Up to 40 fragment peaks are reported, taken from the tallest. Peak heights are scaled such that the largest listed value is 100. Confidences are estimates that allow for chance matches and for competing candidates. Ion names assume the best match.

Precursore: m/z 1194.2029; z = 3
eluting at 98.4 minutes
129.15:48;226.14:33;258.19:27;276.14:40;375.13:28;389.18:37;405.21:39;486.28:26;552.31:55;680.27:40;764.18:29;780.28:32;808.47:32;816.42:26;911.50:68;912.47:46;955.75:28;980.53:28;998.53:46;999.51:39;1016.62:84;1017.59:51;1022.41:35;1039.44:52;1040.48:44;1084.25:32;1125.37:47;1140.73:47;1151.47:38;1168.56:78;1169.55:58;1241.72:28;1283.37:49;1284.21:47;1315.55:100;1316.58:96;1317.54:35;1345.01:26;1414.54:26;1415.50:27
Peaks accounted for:
- y(2)+, 276.14
- y(3)+, 405.21
- y(4)+, 552.31
- y(5)+, 680.27
- y(6)+, 808.47
- y(7)+, 911.50
- y(8)+, 1039.44
- y(9)+, 1168.56
- y(10)+, 1315.55
- y(11)+, 1414.54
- y(20)++, 1283.37
- b(9)+, 1016.62
- b(11)+, 1241.72
- b(16)++, 955.75
- b(18)++, 1084.25
- y(1)-H2O+, 129.15
- y(2)-H2O+, 258.19
- b(9)-H2O+, 998.53
- y(7)+ M+1, 912.47
- b(9)+ M+1, 1017.59
- y(8)+ M+1, 1040.48
- y(9)+ M+1, 1169.55
- y(10)+ M+1, 1316.58
- y(11)+ M+1, 1415.50
First choice: SLKELDQTTPQYMENMEQVFEQCQQFEEK
How sure: 0.90
Chemical formula: C153H234N38O55S3; Calculated monoisotopic mass: 3579.5844 Da; Intensity explained: 68%; Bond coverage: 13 of 28; Protein match: Protein kinase C and casein kinase substrate in neurons protein 2 (Pacsin2, Q9WVE8); Residues: 211-239; Residues the ladder does not order: S1-T9, P10-Q11, Y12-M16, E17-Q18, E28-K29

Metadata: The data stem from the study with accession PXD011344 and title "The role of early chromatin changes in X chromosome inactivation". Source organism: Mus musculus. enzyme=trypsin. The mass spectrometer used was Orbitrap Fusion, with HCD as the fragmentation method. MS2 resolution: low (0.5 m/z tolerance).